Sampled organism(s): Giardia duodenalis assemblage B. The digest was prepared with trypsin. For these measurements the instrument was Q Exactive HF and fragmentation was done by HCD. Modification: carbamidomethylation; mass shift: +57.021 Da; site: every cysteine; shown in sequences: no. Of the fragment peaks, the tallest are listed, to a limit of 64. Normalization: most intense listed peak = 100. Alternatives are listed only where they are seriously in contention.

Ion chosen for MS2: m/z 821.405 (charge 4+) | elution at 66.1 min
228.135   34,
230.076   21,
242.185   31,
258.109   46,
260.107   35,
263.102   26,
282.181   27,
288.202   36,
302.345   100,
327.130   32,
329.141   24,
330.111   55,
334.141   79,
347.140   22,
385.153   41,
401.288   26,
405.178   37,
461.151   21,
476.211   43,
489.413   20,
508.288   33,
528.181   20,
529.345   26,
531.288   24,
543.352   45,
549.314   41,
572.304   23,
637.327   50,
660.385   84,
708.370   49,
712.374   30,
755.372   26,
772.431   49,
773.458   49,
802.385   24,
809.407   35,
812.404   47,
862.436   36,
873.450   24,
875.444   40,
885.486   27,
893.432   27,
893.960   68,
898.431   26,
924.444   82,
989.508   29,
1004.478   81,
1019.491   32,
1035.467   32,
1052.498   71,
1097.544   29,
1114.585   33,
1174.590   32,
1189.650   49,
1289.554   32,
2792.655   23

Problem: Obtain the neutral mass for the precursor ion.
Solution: By the relation M = (m/z − 1.00728) × 4, M is 3281.591 Da.

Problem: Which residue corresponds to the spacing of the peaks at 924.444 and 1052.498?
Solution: Subtraction gives 128.054, which matches the residue mass of glutamine (Q) (128.059).

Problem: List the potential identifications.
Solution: LGGHAIYYELGANSNVGGKETVQDTAEVFSR
P(correct): 99%

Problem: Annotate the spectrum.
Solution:
  228.135 b3
  508.288 y4
  549.314 b6
  637.327 y5
  708.370 y6
  712.374 b7
  755.372 y13²⁺
  809.407 y7
  812.404 y15²⁺
  875.444 b8
  924.444 y8
  1004.478 b9
  1019.491 y19²⁺
  1035.467 y9-NH3
  1052.498 y9
  1174.590 b11

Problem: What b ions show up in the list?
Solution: b3, b6, b7, b8, b9 and b11.

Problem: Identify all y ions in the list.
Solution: y4, y5, y6, y7, y8, y9, y13, y15 and y19.

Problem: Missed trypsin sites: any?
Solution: The chain stayed uncut after K19, which makes 1.